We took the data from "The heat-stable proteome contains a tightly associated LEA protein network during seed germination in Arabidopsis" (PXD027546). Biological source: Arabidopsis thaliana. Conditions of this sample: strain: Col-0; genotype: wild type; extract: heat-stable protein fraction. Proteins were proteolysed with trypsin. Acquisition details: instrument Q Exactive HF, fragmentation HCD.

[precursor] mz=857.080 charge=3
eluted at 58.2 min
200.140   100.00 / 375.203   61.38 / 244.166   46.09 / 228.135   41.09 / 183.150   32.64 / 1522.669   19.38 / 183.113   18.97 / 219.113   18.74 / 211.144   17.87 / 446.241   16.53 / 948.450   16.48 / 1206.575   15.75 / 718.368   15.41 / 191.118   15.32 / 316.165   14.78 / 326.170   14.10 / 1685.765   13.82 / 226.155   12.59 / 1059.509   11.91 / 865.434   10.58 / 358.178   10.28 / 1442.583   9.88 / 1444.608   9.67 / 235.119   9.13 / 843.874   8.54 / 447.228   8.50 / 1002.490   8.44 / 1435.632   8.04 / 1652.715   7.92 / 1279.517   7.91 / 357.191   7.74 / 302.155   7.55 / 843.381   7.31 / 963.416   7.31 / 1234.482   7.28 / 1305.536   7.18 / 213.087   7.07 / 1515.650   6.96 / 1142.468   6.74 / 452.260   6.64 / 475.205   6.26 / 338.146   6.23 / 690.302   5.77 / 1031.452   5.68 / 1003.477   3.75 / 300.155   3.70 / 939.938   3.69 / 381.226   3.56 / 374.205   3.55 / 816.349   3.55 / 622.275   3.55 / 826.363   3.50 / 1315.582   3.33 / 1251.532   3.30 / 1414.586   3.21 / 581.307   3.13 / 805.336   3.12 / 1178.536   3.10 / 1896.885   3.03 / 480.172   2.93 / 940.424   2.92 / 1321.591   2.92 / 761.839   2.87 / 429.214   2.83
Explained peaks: 244.166 -> y2+ +PK, 381.226 -> y3+ +H, 191.118 -> y3++, 452.260 -> y4+ +A, 581.307 -> y5+ +E, 718.368 -> y6+ +H, 865.434 -> y7+ +F, 1002.490 -> y8+ +H, 1059.509 -> y9+ +G, 1206.575 -> y10+ +F, 1321.591 -> y11+ +D, 1435.632 -> y12+ +N, 1522.669 -> y13+ +S, 761.839 -> y13++, 1685.765 -> y14+ +Y, 843.381 -> y14++, 948.450 -> y16++ +PI, 228.135 -> b2+ +NL, 375.203 -> b3+ +F, 446.241 -> b4+ +A, 226.155 -> y2-H2O+, 939.938 -> y16-NH3++, 357.191 -> b3-H2O+, 358.178 -> b3-NH3+, 429.214 -> b4-NH3+, 200.140 -> a2+, 183.150 -> internal PI-CO, 211.144 -> internal PI, 213.087 -> internal DP, 219.113 -> internal FA, 235.119 -> internal HP, 300.155 -> internal AID, 326.170 -> internal IDP, 338.146 -> internal HEA, 374.205 -> internal PIY, 447.228 -> internal FAID, 475.205 -> internal HEAH, 480.172 -> internal YSND
Assignment: NLFAIDPIYSNDFGHFHEAHPK
Estimated confidence: high, 99%
Share of listed intensity explained: 78% | Peptide ends: one end was not made by the enzyme | Residues the ladder does not order: N1-L2, I5-D6, P7-I8, P21-K22